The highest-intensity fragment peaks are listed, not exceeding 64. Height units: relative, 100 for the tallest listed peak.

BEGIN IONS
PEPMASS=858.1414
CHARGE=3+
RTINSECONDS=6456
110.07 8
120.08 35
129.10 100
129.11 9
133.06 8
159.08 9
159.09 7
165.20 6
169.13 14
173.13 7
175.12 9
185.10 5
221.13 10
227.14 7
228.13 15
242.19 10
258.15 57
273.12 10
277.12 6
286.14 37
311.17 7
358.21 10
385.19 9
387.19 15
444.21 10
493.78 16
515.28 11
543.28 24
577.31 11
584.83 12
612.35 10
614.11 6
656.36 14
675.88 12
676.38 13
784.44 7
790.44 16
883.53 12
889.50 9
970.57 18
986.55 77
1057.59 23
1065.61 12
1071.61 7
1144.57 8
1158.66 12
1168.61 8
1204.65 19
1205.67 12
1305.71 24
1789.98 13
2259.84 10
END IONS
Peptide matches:
1. (cam)-VETGVLKPGMVVTFAPVNVTTEVK: 70%
Ion assignments: {"y5": 577.31, "y6": 676.38, "y7": 790.44, "y8": 889.50, "y9": 986.55, "y9++": 493.78, "y10": 1057.59, "y11": 1204.65, "y12": 1305.71, "b2": 286.14, "b3": 387.19, "b4": 444.21, "b5": 543.28, "b6": 656.36, "b11++": 584.83, "b13-H2O++": 675.88, "a1": 129.10, "a2": 258.15, "internal TG": 159.08, "internal LK": 242.19, "internal PVN": 311.17, "internal PGMV": 385.19, "imm(F)": 120.08}

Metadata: Species: Mus musculus. The study asks how neurodevelopmental disorder genes TBLR1, ANKRD11 and SETD5 assemble with the NCoR corepressor into a SET3C-like complex, and whether pathogenic missense mutations disrupt it. Tagged wild-type or mutant baits (TBLR1-mCherry in TBLR1-null Flp-In T-REx 293 cells, EGFP-ANKRD11, EGFP-SETD5) were immunoprecipitated in triplicate transfections and co-purifying proteins were identified by mass spectrometry. The sample: strain: Flp-In T-REx 293; material: cells; genotype: TBLR1 knockout; treatment: bait: wild-type TBLR1-mCherry. Digestion enzyme: trypsin. The spectra were recorded with HCD fragmentation.